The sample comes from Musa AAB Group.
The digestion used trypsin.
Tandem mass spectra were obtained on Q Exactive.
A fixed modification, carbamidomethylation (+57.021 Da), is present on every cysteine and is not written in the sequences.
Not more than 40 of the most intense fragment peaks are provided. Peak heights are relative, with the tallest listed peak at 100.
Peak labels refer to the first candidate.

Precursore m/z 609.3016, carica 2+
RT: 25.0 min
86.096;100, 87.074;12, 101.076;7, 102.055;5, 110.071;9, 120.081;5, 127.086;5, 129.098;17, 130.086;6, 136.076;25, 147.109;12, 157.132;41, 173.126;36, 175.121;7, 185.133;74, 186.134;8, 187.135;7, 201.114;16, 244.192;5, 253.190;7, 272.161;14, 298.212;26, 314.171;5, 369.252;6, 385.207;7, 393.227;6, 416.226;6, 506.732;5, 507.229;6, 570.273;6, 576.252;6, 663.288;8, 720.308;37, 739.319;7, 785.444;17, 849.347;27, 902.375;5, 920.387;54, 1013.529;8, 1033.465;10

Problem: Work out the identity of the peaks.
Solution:
  86.096 Imm-L/I
  102.055 Imm-E
  157.132 a2
  175.121 y1
  298.212 b3
  314.171 internal IAE
  369.252 b4
  416.226 y4
  576.252 y5
  663.288 y6
  720.308 y7
  849.347 y8
  902.375 y9-18
  920.387 y9
  1033.465 y10

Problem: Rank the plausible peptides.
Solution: ALIAEGSCGSPR
ID confidence: 0.99

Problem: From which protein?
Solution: Glucose-6-phosphate isomerase (GSMUA_327400.1, A0A8D7AS04, Musa acuminata), residues 593 to 604 (not unique: other genes encoding it, 2).

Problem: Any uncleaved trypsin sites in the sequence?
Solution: No site was missed.

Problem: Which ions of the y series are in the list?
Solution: y1, y4, y5, y6, y7, y8, y9 and y10.

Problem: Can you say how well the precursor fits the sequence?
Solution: Since the calculated m/z is 609.3008, the error works out to +1.3 ppm.